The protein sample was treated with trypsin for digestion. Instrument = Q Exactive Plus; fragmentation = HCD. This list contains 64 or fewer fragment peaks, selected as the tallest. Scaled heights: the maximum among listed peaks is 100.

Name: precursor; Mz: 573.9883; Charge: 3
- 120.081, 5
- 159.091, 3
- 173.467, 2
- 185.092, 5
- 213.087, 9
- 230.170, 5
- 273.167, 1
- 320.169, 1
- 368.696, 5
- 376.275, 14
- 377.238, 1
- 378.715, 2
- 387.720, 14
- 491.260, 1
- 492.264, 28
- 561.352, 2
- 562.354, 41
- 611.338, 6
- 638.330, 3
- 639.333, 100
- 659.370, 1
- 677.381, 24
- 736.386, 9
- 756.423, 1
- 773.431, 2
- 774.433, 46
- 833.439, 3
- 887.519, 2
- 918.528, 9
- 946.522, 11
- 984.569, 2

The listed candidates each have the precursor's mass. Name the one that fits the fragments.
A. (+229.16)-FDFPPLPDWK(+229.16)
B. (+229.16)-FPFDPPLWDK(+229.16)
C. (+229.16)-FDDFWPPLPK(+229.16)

A, namely (+229.16)-FDFPPLPDWK(+229.16).

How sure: 99%
Marked peaks: 120.081: imm. F; 159.091: imm. W; 185.092: internal-PD-CO; 213.087: internal-PD; 230.170: intact tag; 273.167: y2-NH3++; 376.275: y1; 377.238: b1; 378.715: y4-H2O++; 387.720: y4++; 492.264: b2; 562.354: y2; 611.338: a3; 639.333: b3; 659.370: y3-H2O; 677.381: y3; 736.386: b4; 756.423: y4-H2O; 774.433: y4; 833.439: b5; 887.519: y5; 918.528: a6; 946.522: b6; 984.569: y6